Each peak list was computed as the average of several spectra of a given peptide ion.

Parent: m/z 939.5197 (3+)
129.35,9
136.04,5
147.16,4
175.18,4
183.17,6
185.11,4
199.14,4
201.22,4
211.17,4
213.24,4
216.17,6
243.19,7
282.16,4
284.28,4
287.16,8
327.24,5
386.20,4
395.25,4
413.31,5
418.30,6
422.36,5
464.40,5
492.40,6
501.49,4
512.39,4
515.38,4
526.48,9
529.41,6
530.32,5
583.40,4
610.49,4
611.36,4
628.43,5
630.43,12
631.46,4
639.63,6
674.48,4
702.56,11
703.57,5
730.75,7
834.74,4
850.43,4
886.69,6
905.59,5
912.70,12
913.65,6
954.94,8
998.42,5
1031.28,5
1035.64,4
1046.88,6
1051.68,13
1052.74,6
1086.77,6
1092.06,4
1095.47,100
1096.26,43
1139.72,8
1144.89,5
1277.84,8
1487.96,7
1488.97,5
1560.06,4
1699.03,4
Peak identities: y1 = 147.16, y4 = 418.30, y6 = 630.43, y10 = 1051.68, y10++ = 526.48, y12 = 1277.84, y12++ = 639.63, y14 = 1487.96, y19++ = 998.42, y20++ = 1046.88, y21++ = 1095.47, y22++ = 1144.89, b2 = 243.19, b5 = 529.41, b6 = 628.43, y1-H2O = 129.35, y2-NH3 = 201.22, y5-H2O = 515.38, b5-NH3 = 512.39, b6-H2O = 610.49, b6-NH3 = 611.36, y6 isotope = 631.46, y10 isotope = 1052.74, y14 isotope = 1488.97
Best candidate: LESQAVPPSPLPLPLPEPPVKPDAEAK
Reliability: 0.99
PTMs: none
Elemental formula: C130H210N30O39
Stretches of unproven order: L1-E2, S3-A5, S9-L13, P14-L15, P16-E17, P18-K21, P22-D23, A24-A26

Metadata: Sample from Zea mays. Fragmentation by HCD. The fragment scans are low resolution (about ±0.5 m/z).